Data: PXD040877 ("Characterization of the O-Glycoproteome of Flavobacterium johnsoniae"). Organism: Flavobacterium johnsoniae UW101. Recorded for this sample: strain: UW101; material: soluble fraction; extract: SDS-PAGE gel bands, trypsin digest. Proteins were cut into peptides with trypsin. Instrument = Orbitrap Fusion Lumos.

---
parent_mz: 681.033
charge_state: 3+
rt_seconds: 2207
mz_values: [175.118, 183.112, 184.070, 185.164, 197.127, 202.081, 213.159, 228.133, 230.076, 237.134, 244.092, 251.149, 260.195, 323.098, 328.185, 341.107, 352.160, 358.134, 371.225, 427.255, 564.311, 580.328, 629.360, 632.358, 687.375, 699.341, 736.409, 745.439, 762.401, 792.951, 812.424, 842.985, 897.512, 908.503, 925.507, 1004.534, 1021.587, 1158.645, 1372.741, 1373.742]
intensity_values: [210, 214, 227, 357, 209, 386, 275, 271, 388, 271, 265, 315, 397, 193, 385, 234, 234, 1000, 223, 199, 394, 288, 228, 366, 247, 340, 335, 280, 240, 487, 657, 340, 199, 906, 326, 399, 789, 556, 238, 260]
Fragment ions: 185.164: internal VL-CO | 202.081: a2 | 213.159: internal VL | 228.133: internal QV | 230.076: b2 | 237.134: internal VH | 244.092: internal DQ | 251.149: internal HL | 260.195: y2 | 328.185: internal LVD | 341.107: b3-NH3 | 352.160: internal DVH | 358.134: b3 | 371.225: y3-H2O | 427.255: internal VLVD | 629.360: y10++ | 632.358: y5 | 736.409: y12++ | 745.439: y6 | 792.951: y13++ | 897.512: y15-H2O++ | 908.503: y7 | 1021.587: y8 | 1158.645: y9 | 1372.741: y11 | 1373.742: y11 isotope
Peptide: NDQVLVDVHLYLKDELK - 99%
Molecular formula: C92H149N23O29 | Cleavages seen: 12 of 16 | Protein: Argininosuccinate lyase (argH, A5FED6) | Position in protein: 109-125 | Species: Flavobacterium johnsoniae | Stretches of unproven order: N1-D2, K13-E15, L16-K17